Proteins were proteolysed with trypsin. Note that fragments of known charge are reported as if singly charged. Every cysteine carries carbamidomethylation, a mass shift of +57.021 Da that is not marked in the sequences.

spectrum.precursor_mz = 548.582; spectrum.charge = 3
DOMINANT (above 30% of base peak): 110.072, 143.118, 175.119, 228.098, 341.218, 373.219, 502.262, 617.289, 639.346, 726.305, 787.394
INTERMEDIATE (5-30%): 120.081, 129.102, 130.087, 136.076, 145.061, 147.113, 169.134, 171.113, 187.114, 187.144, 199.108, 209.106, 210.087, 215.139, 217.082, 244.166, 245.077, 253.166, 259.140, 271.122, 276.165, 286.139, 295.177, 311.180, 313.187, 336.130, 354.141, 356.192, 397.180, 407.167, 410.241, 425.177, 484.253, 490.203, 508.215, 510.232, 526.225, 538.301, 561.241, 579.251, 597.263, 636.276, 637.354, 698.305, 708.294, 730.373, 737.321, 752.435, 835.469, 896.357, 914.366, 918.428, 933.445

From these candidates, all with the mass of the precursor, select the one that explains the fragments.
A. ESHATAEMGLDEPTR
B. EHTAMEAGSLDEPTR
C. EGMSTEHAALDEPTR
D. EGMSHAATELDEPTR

(A)
Matched b and y ions per candidate: 16 for A, 9 for B, 9 for C and 9 for D.

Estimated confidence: 99%
Ion assignments:
y(1): 175.119
y(2): 276.165
y(3): 373.219
y(3)^2+: 187.114
y(4): 502.262
y(5): 617.289
y(6): 730.373
y(7): 787.394
y(8): 918.428
b(2): 217.082
b(3): 354.141
b(4): 425.177
b(5): 526.225
b(6): 597.263
b(7): 726.305
b(9): 914.366
y(2)-17: 259.140
y(3)-17: 356.192
y(4)-18: 484.253
b(3)-18: 336.130
b(4)-18: 407.167
b(5)-18: 508.215
b(6)-18: 579.251
b(7)-18: 708.294
b(9)-18: 896.357
a(4): 397.180
a(7): 698.305
internal GL-28: 143.118
internal GL: 171.113
internal PT: 199.108
internal DE: 245.077
internal GLD: 286.139
immonium H: 110.072